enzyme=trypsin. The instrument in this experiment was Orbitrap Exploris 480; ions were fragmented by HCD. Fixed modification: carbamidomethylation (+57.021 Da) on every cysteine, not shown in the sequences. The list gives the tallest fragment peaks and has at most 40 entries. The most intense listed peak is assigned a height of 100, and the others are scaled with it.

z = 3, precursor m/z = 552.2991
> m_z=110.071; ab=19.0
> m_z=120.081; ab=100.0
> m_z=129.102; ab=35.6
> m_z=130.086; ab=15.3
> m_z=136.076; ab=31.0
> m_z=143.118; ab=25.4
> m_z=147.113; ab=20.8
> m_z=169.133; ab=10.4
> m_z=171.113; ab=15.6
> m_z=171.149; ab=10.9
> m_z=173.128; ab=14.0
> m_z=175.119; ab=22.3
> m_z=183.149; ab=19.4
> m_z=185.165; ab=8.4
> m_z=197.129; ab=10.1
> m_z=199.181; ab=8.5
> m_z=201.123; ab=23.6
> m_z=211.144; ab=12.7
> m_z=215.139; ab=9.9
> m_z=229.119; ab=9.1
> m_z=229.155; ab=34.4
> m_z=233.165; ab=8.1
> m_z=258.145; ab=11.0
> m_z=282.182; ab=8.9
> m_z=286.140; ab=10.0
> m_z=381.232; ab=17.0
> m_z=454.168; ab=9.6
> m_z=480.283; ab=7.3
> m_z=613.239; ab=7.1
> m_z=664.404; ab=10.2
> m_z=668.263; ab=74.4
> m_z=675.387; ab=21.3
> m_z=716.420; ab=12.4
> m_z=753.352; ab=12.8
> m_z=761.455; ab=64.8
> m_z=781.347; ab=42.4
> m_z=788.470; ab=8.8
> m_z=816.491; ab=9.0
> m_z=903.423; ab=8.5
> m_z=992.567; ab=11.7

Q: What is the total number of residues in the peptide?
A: 16 residues.

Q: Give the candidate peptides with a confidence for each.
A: HGDSGVDLLPLASFVK
Confidence: confident, 99%
Lower-ranked matches: n/a

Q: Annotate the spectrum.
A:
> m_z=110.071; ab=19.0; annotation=Imm-H
> m_z=120.081; ab=100.0; annotation=Imm-F
> m_z=129.102; ab=35.6; annotation=y1-H2O
> m_z=130.086; ab=15.3; annotation=y1-NH3
> m_z=136.076; ab=31.0; annotation=unassigned
> m_z=143.118; ab=25.4; annotation=unassigned
> m_z=147.113; ab=20.8; annotation=y1
> m_z=169.133; ab=10.4; annotation=unassigned
> m_z=171.113; ab=15.6; annotation=unassigned
> m_z=171.149; ab=10.9; annotation=unassigned
> m_z=173.128; ab=14.0; annotation=unassigned
> m_z=175.119; ab=22.3; annotation=unassigned
> m_z=183.149; ab=19.4; annotation=internal LP-CO
> m_z=185.165; ab=8.4; annotation=unassigned
> m_z=197.129; ab=10.1; annotation=y3(2+)
> m_z=199.181; ab=8.5; annotation=unassigned
> m_z=201.123; ab=23.6; annotation=internal DL-CO
> m_z=211.144; ab=12.7; annotation=internal LP
> m_z=215.139; ab=9.9; annotation=unassigned
> m_z=229.119; ab=9.1; annotation=internal DL
> m_z=229.155; ab=34.4; annotation=y2-NH3
> m_z=233.165; ab=8.1; annotation=unassigned
> m_z=258.145; ab=11.0; annotation=unassigned
> m_z=282.182; ab=8.9; annotation=internal PLA
> m_z=286.140; ab=10.0; annotation=unassigned
> m_z=381.232; ab=17.0; annotation=y7(2+)
> m_z=454.168; ab=9.6; annotation=b5
> m_z=480.283; ab=7.3; annotation=y4
> m_z=613.239; ab=7.1; annotation=unassigned
> m_z=664.404; ab=10.2; annotation=y6
> m_z=668.263; ab=74.4; annotation=b7
> m_z=675.387; ab=21.3; annotation=unassigned
> m_z=716.420; ab=12.4; annotation=unassigned
> m_z=753.352; ab=12.8; annotation=a8
> m_z=761.455; ab=64.8; annotation=y7
> m_z=781.347; ab=42.4; annotation=b8
> m_z=788.470; ab=8.8; annotation=unassigned
> m_z=816.491; ab=9.0; annotation=unassigned
> m_z=903.423; ab=8.5; annotation=unassigned
> m_z=992.567; ab=11.7; annotation=unassigned

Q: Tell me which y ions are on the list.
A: y1, y3, y4, y6 and y7.

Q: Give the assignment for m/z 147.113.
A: The m/z 147.113 peak is y1, meaning the last residue (K), charge 1+.

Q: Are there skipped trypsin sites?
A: No missed sites.